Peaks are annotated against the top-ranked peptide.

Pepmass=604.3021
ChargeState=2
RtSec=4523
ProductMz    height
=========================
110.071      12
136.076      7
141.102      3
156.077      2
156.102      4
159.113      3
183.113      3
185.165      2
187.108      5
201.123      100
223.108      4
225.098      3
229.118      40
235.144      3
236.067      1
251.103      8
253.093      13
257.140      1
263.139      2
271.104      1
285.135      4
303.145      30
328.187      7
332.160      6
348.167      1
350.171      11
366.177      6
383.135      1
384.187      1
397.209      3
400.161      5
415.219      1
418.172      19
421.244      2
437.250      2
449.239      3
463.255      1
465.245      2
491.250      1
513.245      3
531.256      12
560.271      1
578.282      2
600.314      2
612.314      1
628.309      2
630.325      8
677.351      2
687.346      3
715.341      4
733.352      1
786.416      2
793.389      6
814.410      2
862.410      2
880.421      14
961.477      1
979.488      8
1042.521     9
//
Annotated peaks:
Imm-H	110.071
Imm-Y	136.076
internal-VS-CO	159.113
internal-VS	187.108
a2	201.123
internal-SY-CO	223.108
internal-DH-CO	225.098
b2	229.118
internal-YV-CO	235.144
internal-SY	251.103
internal-DH	253.093
internal-YV	263.139
y2-H2O	285.135
y2	303.145
b3	328.187
internal-VSY-H2O	332.160
internal-VSY	350.171
internal-IDH	366.177
b4-H2O	397.209
y3-H2O	400.161
b4	415.219
y3	418.172
internal-VSYV	449.239
internal-IVSY	463.255
internal-VIDH	465.245
internal-YVID	491.250
y4-H2O	513.245
y4	531.256
b5-H2O	560.271
b5	578.282
y5-H2O	612.314
y5	630.325
b6	677.351
y6	793.389
y7-H2O	862.410
y7	880.421
y8-H2O	961.477
y8	979.488
b9	1042.521
Leading candidate: DIVSYVIDHF
Chance of being right: 0.99
Modified residues: none | Matched intensity: 90% | From protein: Alanine--glyoxylate aminotransferase (AGXT, P21549) | Residues: 334-343 | Protein's organism: Homo sapiens

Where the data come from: Sampled organism(s): Homo sapiens. Conditions of this sample: clinical group: histologically normal; time: adult; material: liver; extract: basic reversed-phase peptide fractionation; method: basic reversed-phase fractionation, LTQ Orbitrap Velos; fraction: 19. The experiment used HCD for fragmentation.